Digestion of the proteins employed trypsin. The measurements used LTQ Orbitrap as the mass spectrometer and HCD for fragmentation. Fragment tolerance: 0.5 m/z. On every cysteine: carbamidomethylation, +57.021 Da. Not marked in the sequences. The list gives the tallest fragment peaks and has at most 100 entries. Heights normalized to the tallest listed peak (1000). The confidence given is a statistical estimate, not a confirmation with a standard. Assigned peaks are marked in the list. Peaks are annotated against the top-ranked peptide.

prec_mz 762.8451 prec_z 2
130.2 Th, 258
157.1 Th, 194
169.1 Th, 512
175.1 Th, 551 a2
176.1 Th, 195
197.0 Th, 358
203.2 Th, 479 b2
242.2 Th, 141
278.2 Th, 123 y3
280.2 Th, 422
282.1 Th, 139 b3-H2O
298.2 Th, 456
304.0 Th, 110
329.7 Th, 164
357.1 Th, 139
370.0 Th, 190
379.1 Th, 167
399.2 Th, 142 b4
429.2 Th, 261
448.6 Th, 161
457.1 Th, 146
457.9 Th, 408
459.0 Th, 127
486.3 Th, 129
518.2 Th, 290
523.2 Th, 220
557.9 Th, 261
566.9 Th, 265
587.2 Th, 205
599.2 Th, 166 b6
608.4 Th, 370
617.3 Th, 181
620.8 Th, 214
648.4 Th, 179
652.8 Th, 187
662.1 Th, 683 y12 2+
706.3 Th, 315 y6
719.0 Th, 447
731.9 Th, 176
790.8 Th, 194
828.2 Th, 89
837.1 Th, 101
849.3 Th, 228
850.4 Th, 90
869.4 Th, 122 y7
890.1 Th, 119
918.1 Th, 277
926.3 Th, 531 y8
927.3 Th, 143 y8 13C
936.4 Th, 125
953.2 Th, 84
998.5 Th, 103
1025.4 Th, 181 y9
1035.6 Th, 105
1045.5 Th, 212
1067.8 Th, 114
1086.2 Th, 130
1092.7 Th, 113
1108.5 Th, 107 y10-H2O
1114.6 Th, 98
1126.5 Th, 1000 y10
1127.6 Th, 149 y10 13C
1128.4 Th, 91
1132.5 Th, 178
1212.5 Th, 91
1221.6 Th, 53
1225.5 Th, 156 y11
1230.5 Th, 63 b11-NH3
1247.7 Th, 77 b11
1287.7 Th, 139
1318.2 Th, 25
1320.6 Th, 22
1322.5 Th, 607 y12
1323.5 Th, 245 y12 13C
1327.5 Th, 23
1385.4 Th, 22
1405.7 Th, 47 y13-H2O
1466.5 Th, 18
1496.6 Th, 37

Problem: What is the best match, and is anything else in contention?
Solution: TTPVTVGYHCMSTA [99%]

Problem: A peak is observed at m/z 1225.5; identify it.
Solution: The ion y11 gives the peak at m/z 1225.5; it corresponds to the last 11 residues (VTVGYHCMSTA), charge 1+.

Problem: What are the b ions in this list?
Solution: b2, b4, b6 and b11.